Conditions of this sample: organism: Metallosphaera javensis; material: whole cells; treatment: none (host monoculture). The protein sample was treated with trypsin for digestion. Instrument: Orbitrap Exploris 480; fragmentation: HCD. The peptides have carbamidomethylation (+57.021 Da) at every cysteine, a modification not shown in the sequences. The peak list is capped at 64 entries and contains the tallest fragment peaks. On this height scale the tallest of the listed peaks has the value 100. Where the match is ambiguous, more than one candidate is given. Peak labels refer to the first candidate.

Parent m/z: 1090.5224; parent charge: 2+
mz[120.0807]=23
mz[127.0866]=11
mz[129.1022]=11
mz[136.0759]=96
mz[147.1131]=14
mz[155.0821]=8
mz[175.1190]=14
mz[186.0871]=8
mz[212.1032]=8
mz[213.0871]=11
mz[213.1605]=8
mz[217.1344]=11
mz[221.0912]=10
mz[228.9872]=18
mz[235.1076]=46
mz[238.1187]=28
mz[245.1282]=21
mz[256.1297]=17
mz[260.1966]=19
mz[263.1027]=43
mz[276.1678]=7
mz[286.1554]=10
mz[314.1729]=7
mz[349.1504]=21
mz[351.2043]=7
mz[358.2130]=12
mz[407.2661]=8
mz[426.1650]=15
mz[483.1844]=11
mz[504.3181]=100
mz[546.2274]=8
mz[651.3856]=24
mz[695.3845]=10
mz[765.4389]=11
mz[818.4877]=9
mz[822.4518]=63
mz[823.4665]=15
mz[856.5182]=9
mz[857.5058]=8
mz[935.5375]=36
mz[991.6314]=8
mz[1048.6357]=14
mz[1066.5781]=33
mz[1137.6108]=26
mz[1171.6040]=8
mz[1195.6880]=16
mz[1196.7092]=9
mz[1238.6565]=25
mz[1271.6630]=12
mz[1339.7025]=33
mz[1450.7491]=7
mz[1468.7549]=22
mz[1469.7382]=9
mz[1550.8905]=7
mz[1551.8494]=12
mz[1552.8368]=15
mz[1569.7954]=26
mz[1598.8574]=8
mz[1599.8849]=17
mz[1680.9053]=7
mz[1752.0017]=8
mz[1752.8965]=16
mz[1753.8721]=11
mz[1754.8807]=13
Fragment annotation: nothing assigned
Top hit: no reliable match